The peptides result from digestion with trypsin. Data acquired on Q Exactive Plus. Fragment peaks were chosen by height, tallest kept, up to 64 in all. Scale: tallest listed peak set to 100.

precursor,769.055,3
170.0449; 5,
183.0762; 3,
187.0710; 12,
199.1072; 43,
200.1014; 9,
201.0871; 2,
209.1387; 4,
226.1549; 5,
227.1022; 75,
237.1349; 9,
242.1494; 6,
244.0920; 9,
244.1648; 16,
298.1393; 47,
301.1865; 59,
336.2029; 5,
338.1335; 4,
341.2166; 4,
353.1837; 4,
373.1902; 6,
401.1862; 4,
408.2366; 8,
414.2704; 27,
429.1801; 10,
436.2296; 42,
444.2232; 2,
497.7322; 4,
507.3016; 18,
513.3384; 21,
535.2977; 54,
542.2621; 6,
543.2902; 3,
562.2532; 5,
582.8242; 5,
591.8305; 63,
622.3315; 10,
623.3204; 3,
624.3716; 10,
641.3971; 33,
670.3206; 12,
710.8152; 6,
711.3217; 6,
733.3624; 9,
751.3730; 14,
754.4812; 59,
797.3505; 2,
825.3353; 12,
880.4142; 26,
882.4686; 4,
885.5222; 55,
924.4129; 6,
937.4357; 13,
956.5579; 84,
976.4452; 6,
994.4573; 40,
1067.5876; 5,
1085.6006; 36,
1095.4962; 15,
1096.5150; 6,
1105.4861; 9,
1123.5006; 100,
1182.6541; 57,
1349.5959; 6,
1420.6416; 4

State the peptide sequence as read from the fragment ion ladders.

The precursor ion (m/z 769.055, charge 3+) has a neutral mass of 2304.143 Da.

Reading from the C-terminal end, the y series starts at water plus a proton (19.018):
y2 244.1648: +225.1470 = possibly K + P (order not shown)
y3 301.1865: +57.0217 = G
y4 414.2704: +113.0839 = L/I
y5 513.3384: +99.0680 = V
y6 641.3971: +128.0587 = Q
y7 754.4812: +113.0841 = L/I
y8 885.5222: +131.0410 = M
y9 956.5579: +71.0357 = A
y10 1085.6006: +129.0427 = E
y11 1182.6541: +97.0535 = P
From: last y ion; to: whole peptide (MH+); difference: 1122.50 = a gap of unknown composition

Stepping through the b ions from the N-terminus, beginning from a proton (1.007):
b2 200.1014: +199.0941 = possibly A + Q (order not shown)
b4 436.2296: +236.1282 = possibly H + V (order not shown)
b5 535.2977: +99.0681 = V
b6 622.3315: +87.0338 = S
b7 751.3730: +129.0415 = E
b8 880.4142: +129.0412 = E
b9 937.4357: +57.0215 = G
b10 994.4573: +57.0216 = G
b11 1123.5006: +129.0433 = E
b13 1349.5959: +226.0953 = possibly E + P (order not shown)
b14 1420.6416: +71.0457 = A

The steps fix [199.0941 Da][236.1282 Da]VSEEGGEPEAMLQVLG[225.1470 Da], where a mass stands for residues that they leave open. L = Leu or Ile.

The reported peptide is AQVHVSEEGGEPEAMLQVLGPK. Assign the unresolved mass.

AQ weighs 199.096, for the gap of 199.0941.
VH weighs 236.127, for the gap of 236.1282.
PK weighs 225.148, for the gap of 225.1470.
Calculated mass 2304.142 Da; observed 2304.143 Da.

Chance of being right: 99%
Assignments: b11 (1123.5006), y9 (956.5579), int. EP (227.1022), y11(2+) (591.8305), y3 (301.1865), y7 (754.4812), y11 (1182.6541), y8 (885.5222), b5 (535.2977), int. PEA (298.1393), int. EP-CO (199.1072), b4 (436.2296), b10 (994.4573), y10 (1085.6006), y6 (641.3971), y4 (414.2704), b8 (880.4142), y5 (513.3384), a5 (507.3016), y2 (244.1648), b7 (751.3730), b9 (937.4357), int. EG (187.0710), int. PEAMLQ (670.3206), int. PEAM (429.1801), y6-NH3 (624.3716), b6 (622.3315), int. EGG (244.0920), int. VH (237.1349), b7-H2O (733.3624), b11-H2O (1105.4861), b2 (200.1014), a4 (408.2366), int. MLQ (373.1902), b10-H2O (976.4452), b14(2+) iso1 (711.3217), b13 (1349.5959), int. LQ (242.1494), b14(2+) (710.8152), int. PEAML (542.2621), int. VHV (336.2029), y11-H2O(2+) (582.8242), y2-H2O (226.1549), b11(2+) (562.2532), y10-H2O (1067.5876), int. VH-CO (209.1387), int. LQV (341.2166), b10(2+) (497.7322), b14 (1420.6416), b2-NH3 (183.0762), int. AMLQ (444.2232), int. EA (201.0871)